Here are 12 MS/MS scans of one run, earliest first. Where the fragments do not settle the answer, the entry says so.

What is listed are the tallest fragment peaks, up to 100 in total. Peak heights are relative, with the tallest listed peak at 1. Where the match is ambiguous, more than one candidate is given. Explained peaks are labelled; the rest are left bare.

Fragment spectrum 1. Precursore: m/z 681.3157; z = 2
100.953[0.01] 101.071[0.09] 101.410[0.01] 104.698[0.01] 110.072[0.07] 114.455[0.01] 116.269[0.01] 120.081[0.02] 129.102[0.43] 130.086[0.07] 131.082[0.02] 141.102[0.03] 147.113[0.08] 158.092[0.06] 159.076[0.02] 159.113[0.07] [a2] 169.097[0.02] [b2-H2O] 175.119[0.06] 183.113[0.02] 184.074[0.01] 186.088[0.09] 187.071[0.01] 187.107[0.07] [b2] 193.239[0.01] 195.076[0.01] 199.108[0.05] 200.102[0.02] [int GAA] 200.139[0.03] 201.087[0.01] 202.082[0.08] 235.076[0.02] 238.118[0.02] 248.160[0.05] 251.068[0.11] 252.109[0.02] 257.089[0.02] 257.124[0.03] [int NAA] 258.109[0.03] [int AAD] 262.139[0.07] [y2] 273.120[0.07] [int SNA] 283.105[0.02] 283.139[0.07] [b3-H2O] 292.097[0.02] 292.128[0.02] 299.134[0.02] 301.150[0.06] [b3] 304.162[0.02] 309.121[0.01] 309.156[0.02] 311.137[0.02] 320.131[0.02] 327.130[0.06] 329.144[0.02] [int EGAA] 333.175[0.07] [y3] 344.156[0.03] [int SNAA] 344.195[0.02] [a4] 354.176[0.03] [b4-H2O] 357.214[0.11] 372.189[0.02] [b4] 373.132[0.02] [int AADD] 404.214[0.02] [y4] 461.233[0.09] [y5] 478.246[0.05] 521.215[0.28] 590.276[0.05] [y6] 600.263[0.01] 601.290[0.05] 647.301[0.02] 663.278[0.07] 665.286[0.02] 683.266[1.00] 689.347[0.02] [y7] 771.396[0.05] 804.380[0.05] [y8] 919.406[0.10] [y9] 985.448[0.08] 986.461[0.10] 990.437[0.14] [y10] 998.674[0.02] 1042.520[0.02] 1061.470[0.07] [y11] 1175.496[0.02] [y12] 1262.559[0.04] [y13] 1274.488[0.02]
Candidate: VSNAADDVEGAAKD
Probability: 99%
Also possible: none close
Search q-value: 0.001; Cleavage: one end was not made by the enzyme

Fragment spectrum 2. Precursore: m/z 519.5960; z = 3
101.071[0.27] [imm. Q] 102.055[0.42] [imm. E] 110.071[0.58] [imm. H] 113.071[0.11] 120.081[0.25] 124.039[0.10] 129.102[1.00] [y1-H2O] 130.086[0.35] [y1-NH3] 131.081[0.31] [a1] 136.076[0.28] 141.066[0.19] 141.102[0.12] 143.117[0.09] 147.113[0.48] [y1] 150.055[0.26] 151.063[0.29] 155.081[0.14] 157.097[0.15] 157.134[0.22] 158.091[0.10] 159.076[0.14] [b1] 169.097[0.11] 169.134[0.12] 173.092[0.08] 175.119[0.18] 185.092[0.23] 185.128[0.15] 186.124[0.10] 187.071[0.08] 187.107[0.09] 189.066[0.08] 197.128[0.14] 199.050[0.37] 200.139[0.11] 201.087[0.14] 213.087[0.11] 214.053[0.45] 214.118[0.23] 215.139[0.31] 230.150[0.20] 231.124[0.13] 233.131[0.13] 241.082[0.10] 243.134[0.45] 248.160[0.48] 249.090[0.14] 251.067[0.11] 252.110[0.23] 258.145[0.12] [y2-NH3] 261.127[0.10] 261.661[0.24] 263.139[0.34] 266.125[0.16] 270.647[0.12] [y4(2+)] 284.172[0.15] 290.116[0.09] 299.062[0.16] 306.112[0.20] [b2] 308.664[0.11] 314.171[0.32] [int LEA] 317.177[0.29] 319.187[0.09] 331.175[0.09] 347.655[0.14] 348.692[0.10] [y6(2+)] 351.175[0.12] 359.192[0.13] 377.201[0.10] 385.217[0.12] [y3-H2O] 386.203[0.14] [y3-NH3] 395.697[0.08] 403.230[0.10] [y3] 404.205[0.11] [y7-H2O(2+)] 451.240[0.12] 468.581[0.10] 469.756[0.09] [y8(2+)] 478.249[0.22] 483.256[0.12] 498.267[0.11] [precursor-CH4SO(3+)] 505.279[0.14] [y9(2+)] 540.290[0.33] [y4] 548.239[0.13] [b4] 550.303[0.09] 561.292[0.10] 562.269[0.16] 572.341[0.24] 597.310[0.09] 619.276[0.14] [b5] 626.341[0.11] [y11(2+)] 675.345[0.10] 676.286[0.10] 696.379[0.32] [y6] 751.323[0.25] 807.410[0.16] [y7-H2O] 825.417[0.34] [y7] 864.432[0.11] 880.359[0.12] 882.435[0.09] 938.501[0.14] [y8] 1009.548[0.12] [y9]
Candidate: (cam)-TM(ox)LEAIEGVHQQK
Probability: 90%
Also possible: none close
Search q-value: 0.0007

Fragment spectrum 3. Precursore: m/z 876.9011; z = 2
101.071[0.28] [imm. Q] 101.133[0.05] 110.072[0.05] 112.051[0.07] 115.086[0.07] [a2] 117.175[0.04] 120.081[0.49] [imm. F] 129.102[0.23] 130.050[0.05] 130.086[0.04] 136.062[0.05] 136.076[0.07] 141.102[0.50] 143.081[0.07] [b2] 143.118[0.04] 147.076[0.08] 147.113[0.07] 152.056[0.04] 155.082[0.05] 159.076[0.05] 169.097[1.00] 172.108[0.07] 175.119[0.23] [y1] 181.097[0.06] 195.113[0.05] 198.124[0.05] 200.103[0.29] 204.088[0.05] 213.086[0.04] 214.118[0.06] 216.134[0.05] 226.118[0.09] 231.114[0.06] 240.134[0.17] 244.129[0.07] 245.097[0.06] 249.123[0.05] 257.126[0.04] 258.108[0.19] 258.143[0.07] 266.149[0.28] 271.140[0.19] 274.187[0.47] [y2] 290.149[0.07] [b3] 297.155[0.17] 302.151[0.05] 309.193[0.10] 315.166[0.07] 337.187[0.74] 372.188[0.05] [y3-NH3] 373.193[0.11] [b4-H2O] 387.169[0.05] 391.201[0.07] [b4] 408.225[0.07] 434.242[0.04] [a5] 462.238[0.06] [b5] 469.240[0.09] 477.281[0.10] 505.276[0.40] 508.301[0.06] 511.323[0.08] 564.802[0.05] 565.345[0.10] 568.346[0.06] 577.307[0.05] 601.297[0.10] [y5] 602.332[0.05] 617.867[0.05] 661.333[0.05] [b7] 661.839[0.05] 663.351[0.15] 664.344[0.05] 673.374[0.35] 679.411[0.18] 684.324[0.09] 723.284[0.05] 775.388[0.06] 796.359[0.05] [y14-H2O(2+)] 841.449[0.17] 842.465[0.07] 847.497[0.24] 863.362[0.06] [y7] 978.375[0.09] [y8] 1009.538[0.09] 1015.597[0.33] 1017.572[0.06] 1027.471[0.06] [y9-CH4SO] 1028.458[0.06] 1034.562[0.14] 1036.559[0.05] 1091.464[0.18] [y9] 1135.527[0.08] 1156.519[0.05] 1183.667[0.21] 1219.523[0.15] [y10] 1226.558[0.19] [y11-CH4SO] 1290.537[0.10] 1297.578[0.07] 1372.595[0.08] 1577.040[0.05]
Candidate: AAFTAAQLDDM(ox)PDDVR via the M+1 peak
Probability: 99%
Also possible: none close
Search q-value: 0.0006

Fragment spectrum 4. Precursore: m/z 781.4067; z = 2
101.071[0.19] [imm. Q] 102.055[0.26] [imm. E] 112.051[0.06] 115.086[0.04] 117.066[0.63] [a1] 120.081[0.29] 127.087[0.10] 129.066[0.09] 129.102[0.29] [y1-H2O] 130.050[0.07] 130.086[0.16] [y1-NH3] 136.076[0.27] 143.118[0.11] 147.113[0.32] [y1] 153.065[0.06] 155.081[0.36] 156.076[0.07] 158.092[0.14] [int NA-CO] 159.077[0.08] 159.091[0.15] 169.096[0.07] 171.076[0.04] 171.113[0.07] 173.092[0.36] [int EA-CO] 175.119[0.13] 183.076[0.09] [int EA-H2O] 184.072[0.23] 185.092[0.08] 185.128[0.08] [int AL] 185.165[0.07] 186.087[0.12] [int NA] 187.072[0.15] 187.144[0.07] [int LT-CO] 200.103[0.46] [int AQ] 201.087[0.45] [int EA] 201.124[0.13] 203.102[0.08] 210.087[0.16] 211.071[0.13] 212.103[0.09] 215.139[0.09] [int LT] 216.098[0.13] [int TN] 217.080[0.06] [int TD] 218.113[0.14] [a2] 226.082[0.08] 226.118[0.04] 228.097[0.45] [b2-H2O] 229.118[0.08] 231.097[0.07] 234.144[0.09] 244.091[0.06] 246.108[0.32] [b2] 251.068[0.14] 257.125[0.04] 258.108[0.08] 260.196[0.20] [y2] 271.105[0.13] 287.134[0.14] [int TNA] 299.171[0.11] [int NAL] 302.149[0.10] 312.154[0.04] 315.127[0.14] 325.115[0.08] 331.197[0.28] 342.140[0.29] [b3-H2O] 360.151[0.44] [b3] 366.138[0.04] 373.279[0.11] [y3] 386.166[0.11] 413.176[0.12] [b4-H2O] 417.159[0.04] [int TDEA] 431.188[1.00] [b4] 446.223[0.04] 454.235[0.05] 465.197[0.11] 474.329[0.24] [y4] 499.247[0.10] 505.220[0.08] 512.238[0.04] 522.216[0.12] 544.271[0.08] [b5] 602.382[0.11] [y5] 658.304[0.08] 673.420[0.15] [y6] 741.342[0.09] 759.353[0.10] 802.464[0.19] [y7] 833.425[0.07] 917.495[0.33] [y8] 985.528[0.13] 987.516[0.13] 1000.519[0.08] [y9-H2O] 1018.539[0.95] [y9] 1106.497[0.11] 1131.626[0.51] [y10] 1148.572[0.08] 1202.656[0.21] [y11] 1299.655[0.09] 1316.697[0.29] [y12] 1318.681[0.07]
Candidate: (cam)-STNALTDEAQTLLK
Probability: 70%
Also possible: something else, 30%

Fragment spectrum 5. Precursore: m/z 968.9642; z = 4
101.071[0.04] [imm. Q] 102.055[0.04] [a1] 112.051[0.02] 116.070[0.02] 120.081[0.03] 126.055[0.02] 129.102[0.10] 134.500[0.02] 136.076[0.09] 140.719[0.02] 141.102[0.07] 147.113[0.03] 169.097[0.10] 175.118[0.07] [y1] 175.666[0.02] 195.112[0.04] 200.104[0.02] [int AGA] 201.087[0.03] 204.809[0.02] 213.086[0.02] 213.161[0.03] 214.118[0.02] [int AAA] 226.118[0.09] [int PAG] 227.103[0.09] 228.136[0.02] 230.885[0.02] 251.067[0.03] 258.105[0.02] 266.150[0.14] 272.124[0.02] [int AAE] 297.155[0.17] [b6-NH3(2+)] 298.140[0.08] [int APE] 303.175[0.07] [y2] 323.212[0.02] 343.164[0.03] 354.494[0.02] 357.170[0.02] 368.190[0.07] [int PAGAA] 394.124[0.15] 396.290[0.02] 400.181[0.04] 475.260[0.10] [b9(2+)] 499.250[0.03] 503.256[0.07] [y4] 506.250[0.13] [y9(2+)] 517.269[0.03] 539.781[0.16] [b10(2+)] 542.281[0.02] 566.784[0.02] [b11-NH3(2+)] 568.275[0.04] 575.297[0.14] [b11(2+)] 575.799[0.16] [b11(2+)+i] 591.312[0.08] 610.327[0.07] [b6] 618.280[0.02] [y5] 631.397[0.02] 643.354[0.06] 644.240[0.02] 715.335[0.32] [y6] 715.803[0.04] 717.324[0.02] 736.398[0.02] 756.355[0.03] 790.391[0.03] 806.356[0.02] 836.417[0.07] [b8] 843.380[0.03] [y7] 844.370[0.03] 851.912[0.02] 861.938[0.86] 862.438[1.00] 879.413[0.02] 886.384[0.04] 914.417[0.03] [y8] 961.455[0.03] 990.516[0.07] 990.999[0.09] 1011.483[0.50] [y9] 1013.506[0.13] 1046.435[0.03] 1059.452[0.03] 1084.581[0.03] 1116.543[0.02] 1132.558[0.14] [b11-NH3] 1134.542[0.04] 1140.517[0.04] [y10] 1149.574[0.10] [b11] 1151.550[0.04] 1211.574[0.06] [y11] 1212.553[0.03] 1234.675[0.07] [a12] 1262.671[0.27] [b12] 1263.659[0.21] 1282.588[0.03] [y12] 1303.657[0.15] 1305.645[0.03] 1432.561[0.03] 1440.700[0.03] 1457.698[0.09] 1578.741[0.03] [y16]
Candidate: EGRPVAPELEALPEASEEEASTPAGAAAEPAQPDAEQR via the M+2 peak
Probability: 90%
Also possible: none close
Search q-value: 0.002

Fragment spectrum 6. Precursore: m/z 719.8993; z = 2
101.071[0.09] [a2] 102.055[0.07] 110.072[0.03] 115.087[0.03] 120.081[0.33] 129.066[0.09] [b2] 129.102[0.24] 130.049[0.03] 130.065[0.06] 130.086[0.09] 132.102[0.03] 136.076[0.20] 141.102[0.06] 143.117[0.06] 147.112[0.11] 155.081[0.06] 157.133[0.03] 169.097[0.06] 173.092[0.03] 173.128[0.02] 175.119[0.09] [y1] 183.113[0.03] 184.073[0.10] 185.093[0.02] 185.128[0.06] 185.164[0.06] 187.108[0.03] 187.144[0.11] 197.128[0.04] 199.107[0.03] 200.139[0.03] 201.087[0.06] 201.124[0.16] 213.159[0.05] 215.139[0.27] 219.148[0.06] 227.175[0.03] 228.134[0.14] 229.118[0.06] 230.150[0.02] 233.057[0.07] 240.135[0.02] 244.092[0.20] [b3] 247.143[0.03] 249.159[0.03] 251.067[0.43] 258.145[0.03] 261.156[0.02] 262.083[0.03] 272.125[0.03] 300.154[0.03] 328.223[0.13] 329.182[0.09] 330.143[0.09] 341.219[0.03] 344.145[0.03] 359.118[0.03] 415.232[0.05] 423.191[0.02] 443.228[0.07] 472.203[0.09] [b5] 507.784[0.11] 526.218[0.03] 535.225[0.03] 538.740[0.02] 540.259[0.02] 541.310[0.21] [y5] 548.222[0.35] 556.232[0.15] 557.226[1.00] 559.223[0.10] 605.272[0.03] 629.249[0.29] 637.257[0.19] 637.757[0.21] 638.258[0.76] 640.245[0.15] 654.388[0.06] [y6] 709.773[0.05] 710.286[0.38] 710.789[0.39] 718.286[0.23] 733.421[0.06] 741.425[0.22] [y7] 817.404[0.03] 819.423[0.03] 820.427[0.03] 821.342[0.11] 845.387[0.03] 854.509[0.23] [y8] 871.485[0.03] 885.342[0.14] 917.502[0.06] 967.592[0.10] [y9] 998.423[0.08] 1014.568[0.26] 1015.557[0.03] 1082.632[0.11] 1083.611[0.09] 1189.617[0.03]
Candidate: AGDIDILSLPTAPR
Probability: 90%
Also possible: none close
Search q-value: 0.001

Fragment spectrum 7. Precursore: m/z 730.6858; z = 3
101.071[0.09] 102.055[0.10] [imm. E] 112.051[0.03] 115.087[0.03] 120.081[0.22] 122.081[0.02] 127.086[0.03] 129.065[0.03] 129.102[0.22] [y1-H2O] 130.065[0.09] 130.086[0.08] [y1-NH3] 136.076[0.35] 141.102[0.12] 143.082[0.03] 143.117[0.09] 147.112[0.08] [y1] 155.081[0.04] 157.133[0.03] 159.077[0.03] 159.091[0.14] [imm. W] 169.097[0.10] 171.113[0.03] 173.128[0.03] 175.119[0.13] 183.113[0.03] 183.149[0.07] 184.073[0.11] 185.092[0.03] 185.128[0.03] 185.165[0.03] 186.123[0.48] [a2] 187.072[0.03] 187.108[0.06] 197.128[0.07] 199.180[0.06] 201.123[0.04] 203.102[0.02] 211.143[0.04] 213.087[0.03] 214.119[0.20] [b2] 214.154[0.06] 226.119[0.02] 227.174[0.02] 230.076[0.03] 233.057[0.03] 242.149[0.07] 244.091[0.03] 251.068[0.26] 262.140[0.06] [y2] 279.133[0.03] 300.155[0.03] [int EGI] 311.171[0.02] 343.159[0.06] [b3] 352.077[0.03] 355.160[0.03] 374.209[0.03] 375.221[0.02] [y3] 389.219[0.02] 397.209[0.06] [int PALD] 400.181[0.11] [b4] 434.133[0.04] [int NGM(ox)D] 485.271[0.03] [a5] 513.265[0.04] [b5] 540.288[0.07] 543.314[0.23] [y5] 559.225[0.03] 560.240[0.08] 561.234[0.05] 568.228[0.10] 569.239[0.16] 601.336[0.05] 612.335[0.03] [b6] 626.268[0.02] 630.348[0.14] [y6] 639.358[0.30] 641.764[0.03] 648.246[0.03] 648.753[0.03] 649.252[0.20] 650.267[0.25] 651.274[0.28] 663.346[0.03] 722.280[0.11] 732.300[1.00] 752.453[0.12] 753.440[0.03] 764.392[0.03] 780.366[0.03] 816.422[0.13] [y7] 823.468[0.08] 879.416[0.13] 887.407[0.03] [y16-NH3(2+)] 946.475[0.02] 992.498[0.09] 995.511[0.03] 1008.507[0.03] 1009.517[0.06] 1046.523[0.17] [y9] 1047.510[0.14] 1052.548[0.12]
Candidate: (cam)-GVEGIVNGM(ox)DVTEWSPALDK
Probability: 70%
Also possible: something else, 30%

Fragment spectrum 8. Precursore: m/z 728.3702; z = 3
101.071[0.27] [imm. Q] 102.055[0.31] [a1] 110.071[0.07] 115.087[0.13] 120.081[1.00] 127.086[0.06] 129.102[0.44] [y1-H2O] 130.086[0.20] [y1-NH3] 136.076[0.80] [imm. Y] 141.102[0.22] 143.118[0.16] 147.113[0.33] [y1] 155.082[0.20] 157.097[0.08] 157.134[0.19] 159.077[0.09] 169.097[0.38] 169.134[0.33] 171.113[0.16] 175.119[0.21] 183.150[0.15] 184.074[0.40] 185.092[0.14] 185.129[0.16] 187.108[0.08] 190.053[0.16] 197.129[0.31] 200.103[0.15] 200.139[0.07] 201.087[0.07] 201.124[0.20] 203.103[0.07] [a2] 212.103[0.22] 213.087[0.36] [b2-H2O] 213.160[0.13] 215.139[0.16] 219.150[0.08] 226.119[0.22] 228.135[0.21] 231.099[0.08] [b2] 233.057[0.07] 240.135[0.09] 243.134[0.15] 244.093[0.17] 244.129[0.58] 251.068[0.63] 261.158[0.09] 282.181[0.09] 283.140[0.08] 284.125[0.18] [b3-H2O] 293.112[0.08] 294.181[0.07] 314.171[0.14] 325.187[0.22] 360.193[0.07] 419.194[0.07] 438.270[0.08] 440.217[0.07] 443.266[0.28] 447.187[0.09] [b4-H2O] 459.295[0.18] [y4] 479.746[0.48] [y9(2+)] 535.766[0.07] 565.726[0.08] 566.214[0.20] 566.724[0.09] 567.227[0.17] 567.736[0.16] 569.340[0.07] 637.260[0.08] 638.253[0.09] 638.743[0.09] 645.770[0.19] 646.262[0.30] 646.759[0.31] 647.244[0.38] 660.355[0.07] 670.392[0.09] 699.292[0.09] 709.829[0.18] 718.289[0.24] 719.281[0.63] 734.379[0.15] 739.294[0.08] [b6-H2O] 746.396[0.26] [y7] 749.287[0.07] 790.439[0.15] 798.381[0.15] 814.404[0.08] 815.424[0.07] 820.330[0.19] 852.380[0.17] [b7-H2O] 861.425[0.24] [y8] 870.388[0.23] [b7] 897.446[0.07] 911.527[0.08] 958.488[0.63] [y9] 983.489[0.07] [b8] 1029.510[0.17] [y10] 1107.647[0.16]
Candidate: ETAYYELLAVAPDASEAQIK via the M+1 peak
Probability: 90%
Also possible: none close
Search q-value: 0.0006

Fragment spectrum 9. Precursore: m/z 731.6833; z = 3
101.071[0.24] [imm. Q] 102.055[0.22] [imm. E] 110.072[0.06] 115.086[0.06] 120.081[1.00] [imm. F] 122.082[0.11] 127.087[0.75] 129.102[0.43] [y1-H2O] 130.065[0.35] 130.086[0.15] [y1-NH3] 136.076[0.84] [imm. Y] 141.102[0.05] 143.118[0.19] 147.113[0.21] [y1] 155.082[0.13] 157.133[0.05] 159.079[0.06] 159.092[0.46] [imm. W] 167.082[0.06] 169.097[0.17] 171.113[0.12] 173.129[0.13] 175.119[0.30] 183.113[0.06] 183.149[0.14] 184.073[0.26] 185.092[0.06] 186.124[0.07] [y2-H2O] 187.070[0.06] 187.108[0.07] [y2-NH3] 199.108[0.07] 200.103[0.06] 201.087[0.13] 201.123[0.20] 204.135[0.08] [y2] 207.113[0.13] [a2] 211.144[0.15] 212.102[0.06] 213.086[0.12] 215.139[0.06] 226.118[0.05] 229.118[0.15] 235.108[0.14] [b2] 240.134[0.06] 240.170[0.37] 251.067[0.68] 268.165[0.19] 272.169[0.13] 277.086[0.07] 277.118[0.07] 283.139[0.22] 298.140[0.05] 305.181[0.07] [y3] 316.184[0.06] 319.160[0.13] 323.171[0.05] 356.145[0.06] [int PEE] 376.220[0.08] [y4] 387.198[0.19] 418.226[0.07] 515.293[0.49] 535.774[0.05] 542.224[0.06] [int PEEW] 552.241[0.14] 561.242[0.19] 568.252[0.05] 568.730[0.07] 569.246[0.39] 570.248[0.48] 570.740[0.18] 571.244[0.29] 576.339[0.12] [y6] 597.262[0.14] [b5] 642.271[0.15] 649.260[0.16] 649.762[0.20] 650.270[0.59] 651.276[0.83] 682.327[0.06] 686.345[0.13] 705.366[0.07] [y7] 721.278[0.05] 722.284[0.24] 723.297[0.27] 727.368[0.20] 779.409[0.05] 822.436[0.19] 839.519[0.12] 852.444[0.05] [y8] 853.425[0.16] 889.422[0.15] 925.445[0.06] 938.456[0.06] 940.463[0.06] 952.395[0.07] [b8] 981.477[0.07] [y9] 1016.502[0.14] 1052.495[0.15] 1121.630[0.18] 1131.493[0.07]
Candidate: YAAQYPEEWAEFESIATGK via the M+3 peak
Probability: 90%
Also possible: none close
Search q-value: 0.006

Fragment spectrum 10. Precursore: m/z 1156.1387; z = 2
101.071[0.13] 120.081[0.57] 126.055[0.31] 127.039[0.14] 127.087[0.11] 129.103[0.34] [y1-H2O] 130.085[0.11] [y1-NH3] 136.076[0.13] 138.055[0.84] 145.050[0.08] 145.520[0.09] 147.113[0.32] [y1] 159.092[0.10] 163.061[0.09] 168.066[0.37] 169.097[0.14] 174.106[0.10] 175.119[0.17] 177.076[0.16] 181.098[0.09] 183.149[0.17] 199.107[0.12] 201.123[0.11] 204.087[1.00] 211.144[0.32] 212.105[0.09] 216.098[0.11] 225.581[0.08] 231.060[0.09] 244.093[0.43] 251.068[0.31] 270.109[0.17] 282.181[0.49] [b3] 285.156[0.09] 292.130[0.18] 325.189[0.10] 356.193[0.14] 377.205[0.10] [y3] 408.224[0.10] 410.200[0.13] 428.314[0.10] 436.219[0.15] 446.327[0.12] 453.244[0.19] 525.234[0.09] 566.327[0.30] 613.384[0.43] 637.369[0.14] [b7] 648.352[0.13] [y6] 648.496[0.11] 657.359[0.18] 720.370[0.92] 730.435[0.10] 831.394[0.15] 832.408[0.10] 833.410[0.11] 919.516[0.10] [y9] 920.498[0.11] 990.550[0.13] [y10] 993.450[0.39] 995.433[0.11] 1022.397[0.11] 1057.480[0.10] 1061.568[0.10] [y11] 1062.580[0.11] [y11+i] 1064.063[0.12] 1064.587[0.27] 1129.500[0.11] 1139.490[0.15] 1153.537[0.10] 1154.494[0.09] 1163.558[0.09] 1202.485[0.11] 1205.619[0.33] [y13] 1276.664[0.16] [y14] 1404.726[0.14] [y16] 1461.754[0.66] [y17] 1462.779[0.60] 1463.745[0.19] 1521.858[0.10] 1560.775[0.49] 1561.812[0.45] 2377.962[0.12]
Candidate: ALPLAGNIVGGAAGSAAGTLSALTEK via the M+1 peak
Probability: 90%
Also possible: none close
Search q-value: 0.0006

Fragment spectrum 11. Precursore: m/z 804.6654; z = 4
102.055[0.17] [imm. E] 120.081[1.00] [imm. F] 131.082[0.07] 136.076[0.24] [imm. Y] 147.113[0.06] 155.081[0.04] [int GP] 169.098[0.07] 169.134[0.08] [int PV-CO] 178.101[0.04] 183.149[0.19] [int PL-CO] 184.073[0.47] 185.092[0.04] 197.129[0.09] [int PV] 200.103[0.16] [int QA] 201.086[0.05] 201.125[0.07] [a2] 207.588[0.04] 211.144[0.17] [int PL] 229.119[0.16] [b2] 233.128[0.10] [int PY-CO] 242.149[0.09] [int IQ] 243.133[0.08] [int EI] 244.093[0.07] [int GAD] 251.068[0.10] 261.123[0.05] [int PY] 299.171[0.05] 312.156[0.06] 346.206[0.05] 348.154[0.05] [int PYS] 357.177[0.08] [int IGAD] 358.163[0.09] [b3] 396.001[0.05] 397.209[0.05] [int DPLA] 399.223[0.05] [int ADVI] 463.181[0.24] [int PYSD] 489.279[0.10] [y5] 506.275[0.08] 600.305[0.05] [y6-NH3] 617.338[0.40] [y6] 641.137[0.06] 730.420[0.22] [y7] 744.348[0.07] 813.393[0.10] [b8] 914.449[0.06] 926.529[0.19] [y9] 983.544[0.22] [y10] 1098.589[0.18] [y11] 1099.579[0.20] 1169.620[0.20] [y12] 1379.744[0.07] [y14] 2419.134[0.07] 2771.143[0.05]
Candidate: LDEIGADVIELGFPYSDPLADGPVIQAAATR via the M+2 peak
Probability: 90%
Also possible: none close
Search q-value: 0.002

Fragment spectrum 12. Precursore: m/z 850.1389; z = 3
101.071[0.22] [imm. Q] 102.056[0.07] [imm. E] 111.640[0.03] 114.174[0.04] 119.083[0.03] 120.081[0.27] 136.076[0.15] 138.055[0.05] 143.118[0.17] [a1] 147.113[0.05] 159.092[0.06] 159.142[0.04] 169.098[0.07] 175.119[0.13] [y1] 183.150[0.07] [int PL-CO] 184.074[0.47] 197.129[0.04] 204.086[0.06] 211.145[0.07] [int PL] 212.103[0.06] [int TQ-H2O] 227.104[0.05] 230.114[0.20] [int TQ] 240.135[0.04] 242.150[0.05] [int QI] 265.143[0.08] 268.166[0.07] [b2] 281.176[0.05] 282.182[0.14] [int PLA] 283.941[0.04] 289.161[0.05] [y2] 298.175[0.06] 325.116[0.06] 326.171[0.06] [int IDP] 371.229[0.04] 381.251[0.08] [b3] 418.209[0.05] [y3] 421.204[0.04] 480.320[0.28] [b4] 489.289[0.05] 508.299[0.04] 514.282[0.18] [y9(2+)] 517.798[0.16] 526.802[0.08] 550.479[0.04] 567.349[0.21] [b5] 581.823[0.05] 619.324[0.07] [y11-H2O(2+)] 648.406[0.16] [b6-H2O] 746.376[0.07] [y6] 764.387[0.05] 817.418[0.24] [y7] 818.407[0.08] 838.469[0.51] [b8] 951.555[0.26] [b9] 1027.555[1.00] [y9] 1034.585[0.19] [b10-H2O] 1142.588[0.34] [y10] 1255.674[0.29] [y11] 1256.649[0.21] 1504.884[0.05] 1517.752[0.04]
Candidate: (cam)-LPLVSVGDITQIIDPLAQTVENR
Probability: 70%
Also possible: something else, 30%

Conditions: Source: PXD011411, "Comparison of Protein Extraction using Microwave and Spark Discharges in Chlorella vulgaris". In terms of species, the sample is from Chlorella vulgaris. Pellets bead-homogenised in TRIS/NaCl/TCEP buffer with CHAPS rinse; acetone precipitation, TCEP reduction, iodoacetamide alkylation, trypsin digestion, C18 stage-tip desalting; nano-LC reversed-phase C18 245 min gradient on Q Exactive, DDA Top10 HCD, label-free. Digestion protease: trypsin. Acquisition: HCD on Q Exactive.